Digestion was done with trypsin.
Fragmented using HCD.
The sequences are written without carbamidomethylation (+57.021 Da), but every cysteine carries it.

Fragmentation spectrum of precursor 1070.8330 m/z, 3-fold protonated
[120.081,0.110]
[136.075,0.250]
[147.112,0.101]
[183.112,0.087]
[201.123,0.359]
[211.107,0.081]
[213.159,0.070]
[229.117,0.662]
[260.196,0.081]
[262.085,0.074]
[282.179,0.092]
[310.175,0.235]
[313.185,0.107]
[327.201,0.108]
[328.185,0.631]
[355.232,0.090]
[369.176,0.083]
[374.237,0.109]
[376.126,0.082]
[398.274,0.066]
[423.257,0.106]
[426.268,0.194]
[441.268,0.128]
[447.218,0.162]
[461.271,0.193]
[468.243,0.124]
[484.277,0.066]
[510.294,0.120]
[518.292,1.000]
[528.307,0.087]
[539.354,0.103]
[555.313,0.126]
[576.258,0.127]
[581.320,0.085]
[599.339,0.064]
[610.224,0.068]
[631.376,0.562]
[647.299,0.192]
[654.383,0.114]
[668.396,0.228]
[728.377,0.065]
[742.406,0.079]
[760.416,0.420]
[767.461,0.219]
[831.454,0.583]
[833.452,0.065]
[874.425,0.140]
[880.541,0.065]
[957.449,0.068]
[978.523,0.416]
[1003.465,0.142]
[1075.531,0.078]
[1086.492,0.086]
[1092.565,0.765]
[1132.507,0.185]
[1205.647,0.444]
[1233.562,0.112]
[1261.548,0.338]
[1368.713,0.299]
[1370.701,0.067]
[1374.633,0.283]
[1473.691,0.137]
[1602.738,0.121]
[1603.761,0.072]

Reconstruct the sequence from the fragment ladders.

The precursor appears at m/z 1070.8330 with charge 3+; its neutral mass is 3209.477 Da.

For the y series, read from the C-terminus and start from water plus a proton (19.018):
y1 147.112: +128.094 = K
y2 260.196: +113.084 = L/I
y3 374.237: +114.041 = N
y4 461.271: +87.034 = S
y5 518.292: +57.021 = G
y6 631.376: +113.084 = L/I
y7 760.416: +129.040 = E
y8 831.454: +71.038 = A
y9 978.523: +147.069 = F
y10 1092.565: +114.042 = N
y11 1205.647: +113.082 = L/I
y12 1368.713: +163.066 = Y
Spacing between the final y ion and MH+: 1841.77 = a stretch of undetermined residues

b series, N-terminal residue first, counted from a proton (1.007):
b2 229.117: +228.110 = a mass that would fit D + L/I, or E + V, or M + P
b3 328.185: +99.068 = V
b4 441.268: +113.083 = L/I
b5 528.307: +87.039 = S
b6 599.339: +71.032 = A
b7 728.377: +129.038 = E
b9 957.449: +229.072 = a mass that would fit D + N
b10 1086.492: +129.043 = E
b11 1233.562: +147.070 = F

Between the cleavages of b 1233.562 and y 1368.713, by the precursor mass: 609.22 = a stretch of undetermined residues

Result: (228.110 Da)VLSAE(229.072 Da)EF(609.22 Da)YLNFAELGSNLK, incomplete where a mass is shown. Leu and Ile weigh the same, so both are written L.

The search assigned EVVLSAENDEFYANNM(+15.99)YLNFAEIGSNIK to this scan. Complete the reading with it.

- EV: calculated 228.111, observed 228.110
- ND: calculated 229.070, observed 229.072
- YANNM(+15.99): calculated 609.222, observed 609.22
Total: 3209.486 Da calculated, 3209.477 Da from the precursor.

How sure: 99%
Fragment annotation: immonium F (120.081), immonium Y (136.075), y1 (147.112), a2 (201.123), b2-H2O (211.107), int VL (213.159), b2 (229.117), y2 (260.196), int NM(+15.99) (262.085), b3-H2O (310.175), b3 (328.185), y3 (374.237), int NNM(+15.99) (376.126), b4-H2O (423.257), b4 (441.268), y4 (461.271), b5-H2O (510.294), y5 (518.292), b5 (528.307), b6 (599.339), y6 (631.376), b7 (728.377), y7-H2O (742.406), y7 (760.416), y8 (831.454), b9 (957.449), y9 (978.523), y10-NH3 (1075.531), b10 (1086.492), y10 (1092.565), y11 (1205.647), b11 (1233.562), y12 (1368.713)